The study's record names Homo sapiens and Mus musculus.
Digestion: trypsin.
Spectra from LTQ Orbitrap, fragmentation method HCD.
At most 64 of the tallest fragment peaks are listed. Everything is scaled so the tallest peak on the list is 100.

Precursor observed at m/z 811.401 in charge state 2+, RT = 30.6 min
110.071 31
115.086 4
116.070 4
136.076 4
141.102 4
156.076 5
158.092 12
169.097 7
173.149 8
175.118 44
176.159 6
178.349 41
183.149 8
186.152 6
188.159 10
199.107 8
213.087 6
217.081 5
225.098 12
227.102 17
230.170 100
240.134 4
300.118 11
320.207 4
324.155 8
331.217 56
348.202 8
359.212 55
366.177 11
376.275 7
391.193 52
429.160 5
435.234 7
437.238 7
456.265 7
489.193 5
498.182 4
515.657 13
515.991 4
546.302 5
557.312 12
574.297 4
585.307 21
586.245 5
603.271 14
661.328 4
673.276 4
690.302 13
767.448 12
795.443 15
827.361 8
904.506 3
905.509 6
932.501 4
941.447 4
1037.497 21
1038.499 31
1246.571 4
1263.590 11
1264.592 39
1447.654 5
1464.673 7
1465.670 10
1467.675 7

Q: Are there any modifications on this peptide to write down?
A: Yes, this peptide has a TMT 6/10/11-plex tag on the N-terminus.

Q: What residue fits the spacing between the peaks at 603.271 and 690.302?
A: The interval measures 87.031 and matches serine (S), residue mass 87.032.

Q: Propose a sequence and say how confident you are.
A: [+229.1629]-EPEPLHSPDSER 99%

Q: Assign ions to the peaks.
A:
y1 175.118
y3 391.193
y5 603.271
y6 690.302
y7 827.361
y9 1037.497
y11 1263.590
b1 359.212
b2 456.265
b3 585.307
b5 795.443
b6 932.501
y1-NH3 158.092
y4-NH3 489.193
y5-NH3 586.245
y6-NH3 673.276
y11-NH3 1246.571
a1 331.217
a3 557.312
a5 767.448
a6 904.506
int(PE-CO) 199.107
int(PD) 213.087
int(SE) 217.081
int(HS) 225.098
int(PE) 227.102
int(SPD) 300.118
int(PEP) 324.155
int(PLH) 348.202
int(PDSE) 429.160
int(PLHS) 435.234
int(PEPL) 437.238
int(PEPLH) 574.297
int(PEPLHS) 661.328
immonium H 110.071
cleaved tag 230.170